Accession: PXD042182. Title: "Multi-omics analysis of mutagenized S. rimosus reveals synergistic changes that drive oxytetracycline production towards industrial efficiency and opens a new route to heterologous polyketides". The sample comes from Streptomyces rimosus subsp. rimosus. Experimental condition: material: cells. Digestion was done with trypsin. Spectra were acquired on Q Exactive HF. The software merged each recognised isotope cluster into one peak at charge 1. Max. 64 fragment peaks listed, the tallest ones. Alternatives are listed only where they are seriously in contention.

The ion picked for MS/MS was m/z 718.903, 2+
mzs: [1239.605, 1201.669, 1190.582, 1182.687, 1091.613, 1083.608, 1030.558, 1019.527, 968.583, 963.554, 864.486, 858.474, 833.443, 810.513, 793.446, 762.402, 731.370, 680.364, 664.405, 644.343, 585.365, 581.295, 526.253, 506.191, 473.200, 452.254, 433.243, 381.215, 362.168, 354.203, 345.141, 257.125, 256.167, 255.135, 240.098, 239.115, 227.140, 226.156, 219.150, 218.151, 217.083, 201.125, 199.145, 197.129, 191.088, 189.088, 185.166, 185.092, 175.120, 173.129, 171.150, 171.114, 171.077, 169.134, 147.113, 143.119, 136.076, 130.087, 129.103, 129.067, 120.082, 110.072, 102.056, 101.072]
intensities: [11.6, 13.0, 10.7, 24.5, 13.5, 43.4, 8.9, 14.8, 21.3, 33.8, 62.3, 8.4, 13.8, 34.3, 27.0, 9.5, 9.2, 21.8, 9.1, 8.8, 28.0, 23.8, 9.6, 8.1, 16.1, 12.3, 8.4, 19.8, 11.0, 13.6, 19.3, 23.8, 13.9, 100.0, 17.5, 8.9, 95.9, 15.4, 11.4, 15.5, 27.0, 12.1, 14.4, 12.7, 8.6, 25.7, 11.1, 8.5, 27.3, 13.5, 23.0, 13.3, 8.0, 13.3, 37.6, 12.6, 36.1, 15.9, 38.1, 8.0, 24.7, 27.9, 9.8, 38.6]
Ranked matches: {"(+26.02)-DLVDGTPKPVLEK": "likely"}
Matched peaks: 102.06 imm. E, 129.10 y1-H2O, 130.09 y1-NH3, 147.11 y1, 227.14 a2, 255.14 b2, 354.20 b3, 526.25 b5, 585.37 y5, 664.41 internal-PKPVLE, 810.51 y7, 968.58 y9, 1030.56 b10-H2O, 1083.61 y10, 1182.69 y11